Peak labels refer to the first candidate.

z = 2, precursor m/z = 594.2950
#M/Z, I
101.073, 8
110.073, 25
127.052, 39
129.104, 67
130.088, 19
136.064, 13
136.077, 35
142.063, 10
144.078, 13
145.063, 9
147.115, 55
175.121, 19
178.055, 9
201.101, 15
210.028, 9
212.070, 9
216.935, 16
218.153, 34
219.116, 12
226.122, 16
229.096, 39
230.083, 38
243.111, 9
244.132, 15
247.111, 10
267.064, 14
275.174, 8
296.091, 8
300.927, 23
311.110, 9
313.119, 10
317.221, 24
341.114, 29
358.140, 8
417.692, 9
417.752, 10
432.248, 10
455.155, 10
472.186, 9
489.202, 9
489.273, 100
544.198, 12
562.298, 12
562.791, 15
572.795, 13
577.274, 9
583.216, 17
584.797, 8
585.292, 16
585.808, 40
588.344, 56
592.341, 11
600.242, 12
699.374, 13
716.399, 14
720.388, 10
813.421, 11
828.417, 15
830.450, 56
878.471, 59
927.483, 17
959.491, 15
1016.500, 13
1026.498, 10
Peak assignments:
147.115  y1 +K
218.153  y2 +A
317.221  y3 +V
432.248  y4 +D
489.273  y5 +G
588.344  y6 +V
716.399  y7 +Q
830.450  y8 +N
959.491  y9 +E
1016.500  y10 +G
229.096  b2 +(cam)-NG
358.140  b3 +E
472.186  b4 +N
600.242  b5 +Q
129.104  y1-18
130.088  y1-17
699.374  y7-17
813.421  y8-17
212.070  b2-17
341.114  b3-17
455.155  b4-17
583.216  b5-17
144.078  a1
201.101  a2
585.292  p-18^2
243.111  int NQ
101.073  Q immonium
Suggested sequence: (cam)-NGENQVGDVAK (leaning, 65%); or something else (doubtful, 35%)

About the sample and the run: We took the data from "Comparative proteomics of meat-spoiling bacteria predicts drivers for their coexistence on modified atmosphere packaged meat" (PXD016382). Proteolytic enzyme: trypsin. Mass spectrometer Q Exactive HF-X, fragmentation HCD.